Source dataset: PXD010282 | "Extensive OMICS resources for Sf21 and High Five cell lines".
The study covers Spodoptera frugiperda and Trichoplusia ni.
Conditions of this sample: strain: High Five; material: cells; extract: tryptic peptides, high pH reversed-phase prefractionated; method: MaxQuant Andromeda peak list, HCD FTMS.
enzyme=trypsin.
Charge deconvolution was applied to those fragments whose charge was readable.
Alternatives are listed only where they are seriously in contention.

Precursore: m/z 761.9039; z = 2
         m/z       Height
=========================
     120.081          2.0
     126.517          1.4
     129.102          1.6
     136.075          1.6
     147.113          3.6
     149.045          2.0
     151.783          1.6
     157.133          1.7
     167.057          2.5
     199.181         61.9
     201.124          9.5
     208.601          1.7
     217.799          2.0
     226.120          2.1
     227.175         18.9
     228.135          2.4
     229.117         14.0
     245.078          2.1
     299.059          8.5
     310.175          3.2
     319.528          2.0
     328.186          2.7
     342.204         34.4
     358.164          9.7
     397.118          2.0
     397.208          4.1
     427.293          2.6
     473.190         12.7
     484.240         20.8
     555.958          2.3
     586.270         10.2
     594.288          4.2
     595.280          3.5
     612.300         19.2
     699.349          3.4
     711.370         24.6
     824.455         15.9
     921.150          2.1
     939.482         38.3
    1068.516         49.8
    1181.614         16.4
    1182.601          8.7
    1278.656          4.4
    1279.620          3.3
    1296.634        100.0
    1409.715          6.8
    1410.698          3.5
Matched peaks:
  147.113 y(1)
  310.175 y(2)
  397.208 y(3)
  484.240 y(4)
  612.300 y(5)
  711.370 y(6)
  824.455 y(7)
  939.482 y(8)
  1068.516 y(9)
  1181.614 y(10)
  1296.634 y(11)
  1409.715 y(12)
  227.175 b(2)
  342.204 b(3)
  699.349 b(6)
  129.102 y(1)-H2O
  594.288 y(5)-H2O
  595.280 y(5)-NH3
  1279.620 y(11)-NH3
  199.181 a(2)
  201.124 internal ID-CO
  228.135 internal VQ
  229.117 internal ID
  245.078 internal ED
  328.186 internal DIV
  358.164 internal DLE
  473.190 internal DLED
  136.075 imm Y
ID: IIDLEDIVQSSYK
Confidence in the match: 99%
Modifications: none; Monoisotopic mass: 1521.7926 Da; Error: +0.4 ppm; Explained intensity: 89%; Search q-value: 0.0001; Taxon: Trichoplusia ni; Observed mass: 1521.793 Da; Order taken from the database: none